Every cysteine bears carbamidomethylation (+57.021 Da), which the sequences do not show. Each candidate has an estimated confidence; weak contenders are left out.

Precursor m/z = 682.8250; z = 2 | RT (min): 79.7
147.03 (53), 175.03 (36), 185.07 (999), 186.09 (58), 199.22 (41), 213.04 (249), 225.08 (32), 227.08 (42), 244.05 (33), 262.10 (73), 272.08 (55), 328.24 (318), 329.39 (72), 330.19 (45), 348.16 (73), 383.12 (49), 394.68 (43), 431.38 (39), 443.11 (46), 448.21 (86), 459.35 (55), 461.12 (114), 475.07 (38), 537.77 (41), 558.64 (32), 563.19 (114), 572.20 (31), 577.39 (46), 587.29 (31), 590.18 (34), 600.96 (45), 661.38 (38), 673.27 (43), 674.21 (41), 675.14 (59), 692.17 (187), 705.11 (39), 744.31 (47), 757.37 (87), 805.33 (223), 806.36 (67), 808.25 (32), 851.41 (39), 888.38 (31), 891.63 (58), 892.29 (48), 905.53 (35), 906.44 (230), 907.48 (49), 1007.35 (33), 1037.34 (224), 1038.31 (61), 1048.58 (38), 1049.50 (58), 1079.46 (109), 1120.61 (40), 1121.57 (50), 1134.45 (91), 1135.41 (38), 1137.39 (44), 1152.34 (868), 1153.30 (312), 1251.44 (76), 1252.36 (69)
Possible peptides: {"LVDMTLEDWDK": "99%"}
Molecular formula: C60H93N13O21S; Precursor error: +1.8 ppm; Backbone bonds with an ion: 10 of 10; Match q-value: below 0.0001; From protein: 3-oxoacyl-[acyl-carrier-protein] reductase (HMPREF0389_00904, D6GQC9); Location: 96-106; Organism: Filifactor alocis; Neutral mass: 1363.635 Da; Stretches of unproven order: none
Fragment assignments:
147.03 y1
262.10 y2
448.21 y3
563.19 y4
692.17 y5
805.33 y6
906.44 y7
1037.34 y8
1152.34 y9
1251.44 y10
213.04 b2
328.24 b3
459.35 b4
673.27 b6
244.05 y2-H2O
675.14 y5-NH3
888.38 y7-H2O
1134.45 y9-H2O
185.07 a2
806.36 y6 isotope
907.48 y7 isotope
1038.31 y8 isotope
1153.30 y9 isotope
1252.36 y10 isotope

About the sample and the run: The sample was taken from Filifactor alocis. Recorded for this sample: material: cells; medium: fastidious anaerobe agar; time: 3 days; extract: tryptic digest (PreOmics iST). Enzymatic digestion was performed using trypsin. The mass spectrometer used was Orbitrap Fusion, with HCD as the fragmentation method. Fragment tolerance: 0.5 m/z.